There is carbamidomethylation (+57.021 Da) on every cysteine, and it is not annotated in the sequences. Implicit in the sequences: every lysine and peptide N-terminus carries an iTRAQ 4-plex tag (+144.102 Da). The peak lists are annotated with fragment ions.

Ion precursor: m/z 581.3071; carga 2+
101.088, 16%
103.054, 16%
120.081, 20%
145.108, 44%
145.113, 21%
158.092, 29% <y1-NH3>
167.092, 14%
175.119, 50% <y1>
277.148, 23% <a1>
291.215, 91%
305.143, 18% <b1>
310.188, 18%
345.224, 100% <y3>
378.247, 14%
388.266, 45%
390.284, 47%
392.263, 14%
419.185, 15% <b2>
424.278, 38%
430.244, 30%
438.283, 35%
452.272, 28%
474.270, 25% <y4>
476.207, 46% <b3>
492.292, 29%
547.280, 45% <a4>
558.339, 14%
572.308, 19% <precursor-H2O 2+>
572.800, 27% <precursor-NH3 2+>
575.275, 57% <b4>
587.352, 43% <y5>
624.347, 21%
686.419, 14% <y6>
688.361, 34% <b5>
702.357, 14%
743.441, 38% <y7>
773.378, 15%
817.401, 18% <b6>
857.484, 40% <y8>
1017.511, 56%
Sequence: CNGVLEGIR
P(correct): 99%
Modifications: only the fixed ones
Formula: C45[13C]3H84N15[15N]O15S
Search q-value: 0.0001
Measured neutral mass: 1160.600 Da

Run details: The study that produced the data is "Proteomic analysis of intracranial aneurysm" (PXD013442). Sample species: Homo sapiens. The study examines the proteomic basis of intracranial aneurysm formation, rupture and subsequent cerebral vasospasm. Pooled brain vessel tissue and serum from three patient subgroups with intracranial aneurysm and a control group without cerebrovascular disorder were compared by iTRAQ labelling, with each run holding all four groups. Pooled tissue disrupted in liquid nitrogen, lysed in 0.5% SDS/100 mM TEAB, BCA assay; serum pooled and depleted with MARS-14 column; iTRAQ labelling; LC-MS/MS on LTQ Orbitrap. Conditions of this sample: material: brain vessel tissue; groups in itraq mix: control and three intracranial aneurysm subgroups (pooled). The digest was prepared with trypsin. Instrument: LTQ Orbitrap; fragmentation: HCD.